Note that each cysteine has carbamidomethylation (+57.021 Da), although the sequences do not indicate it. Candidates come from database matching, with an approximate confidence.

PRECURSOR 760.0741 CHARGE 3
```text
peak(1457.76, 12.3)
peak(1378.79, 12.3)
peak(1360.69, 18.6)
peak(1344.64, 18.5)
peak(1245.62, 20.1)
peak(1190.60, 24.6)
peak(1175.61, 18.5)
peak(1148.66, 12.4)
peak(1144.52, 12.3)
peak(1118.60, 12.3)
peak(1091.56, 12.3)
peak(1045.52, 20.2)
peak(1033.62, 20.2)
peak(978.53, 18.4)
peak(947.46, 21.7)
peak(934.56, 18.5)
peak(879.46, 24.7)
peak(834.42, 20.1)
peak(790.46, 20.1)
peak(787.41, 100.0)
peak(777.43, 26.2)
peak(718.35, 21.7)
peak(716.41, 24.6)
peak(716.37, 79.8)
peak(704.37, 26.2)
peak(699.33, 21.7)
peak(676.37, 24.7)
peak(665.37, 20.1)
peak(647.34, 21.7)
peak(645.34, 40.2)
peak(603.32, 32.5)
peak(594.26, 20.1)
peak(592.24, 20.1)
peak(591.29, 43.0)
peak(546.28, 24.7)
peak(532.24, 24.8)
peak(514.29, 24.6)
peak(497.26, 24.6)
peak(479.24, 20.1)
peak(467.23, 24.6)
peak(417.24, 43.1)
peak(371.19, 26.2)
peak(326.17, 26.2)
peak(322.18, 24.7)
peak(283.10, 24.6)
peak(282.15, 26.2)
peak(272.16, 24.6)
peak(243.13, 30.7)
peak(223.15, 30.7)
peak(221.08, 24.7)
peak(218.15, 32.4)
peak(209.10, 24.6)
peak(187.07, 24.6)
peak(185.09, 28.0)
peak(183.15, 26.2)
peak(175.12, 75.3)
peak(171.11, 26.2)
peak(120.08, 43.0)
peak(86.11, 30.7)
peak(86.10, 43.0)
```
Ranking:
  VAVTELAHIVDETLAANNLER 0.90
Modified residues: none; Molecular formula: C98H164N28O34; Calculated mass: 2277.1965 Da; Cleavages seen: 10 of 20; Source protein: Beta-ketoacyl-[acyl-carrier-protein] synthase III (fabH, A6T7F1); Residues the ladder does not order: V1-A2, V3-H8, E12-L14, L19-E20
Labelled peaks: [(86.10, "Imm-L/I"), (171.11, "b2"), (175.12, "y1"), (417.24, "y3"), (645.34, "y5"), (699.33, "y6-17"), (716.37, "y6"), (787.41, "y7"), (934.56, "b9"), (1033.62, "b10"), (1148.66, "b11"), (1245.62, "y11"), (1360.69, "b13-18"), (1457.76, "y13")]

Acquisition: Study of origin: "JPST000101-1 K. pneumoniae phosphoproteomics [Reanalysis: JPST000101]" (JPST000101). The sample was obtained from Klebsiella pneumoniae. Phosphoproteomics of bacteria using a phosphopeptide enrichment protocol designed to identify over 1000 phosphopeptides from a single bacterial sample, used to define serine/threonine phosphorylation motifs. Recorded for this sample: extract: phosphopeptide enrichment. The proteins underwent trypsin digestion. Mass spectrometer used: TripleTOF 5600.